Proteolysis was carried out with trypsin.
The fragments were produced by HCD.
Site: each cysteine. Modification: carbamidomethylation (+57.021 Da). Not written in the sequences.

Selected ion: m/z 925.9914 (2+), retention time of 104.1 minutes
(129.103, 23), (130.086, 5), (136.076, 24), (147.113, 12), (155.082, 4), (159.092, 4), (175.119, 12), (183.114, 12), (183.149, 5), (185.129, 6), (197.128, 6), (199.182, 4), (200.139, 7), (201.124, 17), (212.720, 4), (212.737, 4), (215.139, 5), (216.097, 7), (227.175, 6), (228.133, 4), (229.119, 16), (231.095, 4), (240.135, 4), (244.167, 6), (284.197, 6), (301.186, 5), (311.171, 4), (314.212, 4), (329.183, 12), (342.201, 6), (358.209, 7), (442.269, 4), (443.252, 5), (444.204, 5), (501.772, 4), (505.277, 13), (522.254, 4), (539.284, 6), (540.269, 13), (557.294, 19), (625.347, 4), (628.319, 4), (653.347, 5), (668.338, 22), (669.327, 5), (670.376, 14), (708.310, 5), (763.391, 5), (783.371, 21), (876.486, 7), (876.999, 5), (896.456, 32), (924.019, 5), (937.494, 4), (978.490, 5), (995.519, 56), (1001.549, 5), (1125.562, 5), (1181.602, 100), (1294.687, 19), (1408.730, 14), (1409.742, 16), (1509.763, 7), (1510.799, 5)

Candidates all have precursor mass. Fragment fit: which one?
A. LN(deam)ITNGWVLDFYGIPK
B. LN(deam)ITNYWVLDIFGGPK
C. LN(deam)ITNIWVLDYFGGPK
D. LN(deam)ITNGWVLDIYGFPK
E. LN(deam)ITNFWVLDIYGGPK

C = LN(deam)ITNIWVLDYFGGPK.

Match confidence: near certain
Matched peaks: y1-18 at 129.103 | y1-17 at 130.086 | Imm-Y at 136.076 | y1 at 147.113 | internal GP at 155.082 | Imm-W at 159.092 | internal IT-18 at 197.128 | internal NI-28 at 200.139 | a2 at 201.124 | internal IT at 215.139 | internal TN at 216.097 | internal NI at 228.133 | b2 at 229.119 | y2 at 244.167 | y3 at 301.186 | internal ITN-18 at 311.171 | a3 at 314.212 | internal ITN at 329.183 | b3 at 342.201 | y4 at 358.209 | internal ITNI at 442.269 | b4 at 443.252 | y5 at 505.277 | b5-18 at 539.284 | b5-17 at 540.269 | b5 at 557.294 | b6-17 at 653.347 | y6 at 668.338 | b6 at 670.376 | y7 at 783.371 | y8 at 896.456 | y9-17 at 978.490 | y9 at 995.519 | y10 at 1181.602 | y11 at 1294.687 | y12 at 1408.730 | y12 13C at 1409.742 | y13 at 1509.763